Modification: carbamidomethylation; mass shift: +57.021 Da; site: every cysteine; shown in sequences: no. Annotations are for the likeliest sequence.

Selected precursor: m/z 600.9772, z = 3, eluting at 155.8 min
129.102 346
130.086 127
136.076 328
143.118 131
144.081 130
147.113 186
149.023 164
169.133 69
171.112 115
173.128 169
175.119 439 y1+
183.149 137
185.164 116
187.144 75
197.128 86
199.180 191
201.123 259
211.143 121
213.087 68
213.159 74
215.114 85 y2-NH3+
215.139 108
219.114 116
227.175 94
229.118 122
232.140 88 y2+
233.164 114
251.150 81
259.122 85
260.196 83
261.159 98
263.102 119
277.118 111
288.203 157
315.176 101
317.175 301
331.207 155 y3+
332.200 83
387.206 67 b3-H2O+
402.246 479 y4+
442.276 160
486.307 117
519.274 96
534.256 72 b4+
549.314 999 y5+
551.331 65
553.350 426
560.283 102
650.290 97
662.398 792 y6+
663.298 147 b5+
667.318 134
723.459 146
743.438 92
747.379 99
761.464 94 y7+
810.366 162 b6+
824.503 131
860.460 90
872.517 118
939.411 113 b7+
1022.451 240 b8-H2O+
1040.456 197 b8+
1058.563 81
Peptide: KFEEEFETVIFAVGR
Confidence in the match: high, 99%
Modified residues: none
Elemental formula: C84H125N19O25
Precursor mass error: +0.2 ppm
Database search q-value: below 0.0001
Precursor neutral mass: 1799.910 Da

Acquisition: Species of origin: Schistosoma mansoni. Conditions of this sample: material: male head; time: adult, 45 days after mouse infection; sex: male. Cleaved with trypsin.